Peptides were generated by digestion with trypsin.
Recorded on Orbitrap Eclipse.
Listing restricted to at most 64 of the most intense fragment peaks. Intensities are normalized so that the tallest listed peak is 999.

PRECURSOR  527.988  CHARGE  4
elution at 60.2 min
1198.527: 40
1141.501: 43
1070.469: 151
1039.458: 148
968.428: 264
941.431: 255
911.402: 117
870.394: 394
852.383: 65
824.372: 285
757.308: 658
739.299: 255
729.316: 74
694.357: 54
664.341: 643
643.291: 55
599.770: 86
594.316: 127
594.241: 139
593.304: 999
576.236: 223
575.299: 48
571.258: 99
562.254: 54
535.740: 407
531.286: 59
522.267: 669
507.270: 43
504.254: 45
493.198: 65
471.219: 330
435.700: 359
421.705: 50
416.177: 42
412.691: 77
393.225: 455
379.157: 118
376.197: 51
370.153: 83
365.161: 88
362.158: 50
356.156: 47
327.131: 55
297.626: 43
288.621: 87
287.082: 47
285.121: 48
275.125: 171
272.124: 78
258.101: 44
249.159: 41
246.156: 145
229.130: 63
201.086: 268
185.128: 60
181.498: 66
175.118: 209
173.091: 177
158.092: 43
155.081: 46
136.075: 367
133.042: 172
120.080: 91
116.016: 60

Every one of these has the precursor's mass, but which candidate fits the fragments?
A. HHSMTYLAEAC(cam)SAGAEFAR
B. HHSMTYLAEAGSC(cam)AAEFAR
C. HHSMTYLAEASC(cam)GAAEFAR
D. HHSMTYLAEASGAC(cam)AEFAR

Candidate B: HHSMTYLAEAGSC(cam)AAEFAR. Counting the matched b and y ions gives 22 for A, 29 for B, 23 for C and 25 for D.

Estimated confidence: 0.99
Labelled peaks: Imm-F (120.080); Imm-C(cam) (133.042); Imm-Y (136.075); y1-NH3 (158.092); internal-AE-CO (173.091); y1 (175.118); internal-LA (185.128); internal-AE (201.086); y2-NH3 (229.130); y2 (246.156); internal-AEA (272.124); b2 (275.125); b5-H2O^2+ (288.621); b5^2+ (297.626); b3 (362.158); b6-H2O^2+ (370.153); y3-NH3 (376.197); b6^2+ (379.157); y3 (393.225); y7^2+ (412.691); b7^2+ (435.700); b8^2+ (471.219); b4 (493.198); y4-H2O (504.254); y4 (522.267); b9^2+ (535.740); b10-H2O^2+ (562.254); b10^2+ (571.258); y5-H2O (575.299); b5-H2O (576.236); y5 (593.304); b5 (594.241); b11^2+ (599.770); b12^2+ (643.291); y6 (664.341); a6 (729.316); b6-H2O (739.299); b6 (757.308); y7 (824.372); b7-H2O (852.383); b7 (870.394); y8 (911.402); b8 (941.431); y9 (968.428); y10 (1039.458); b9 (1070.469); b10 (1141.501); b11 (1198.527)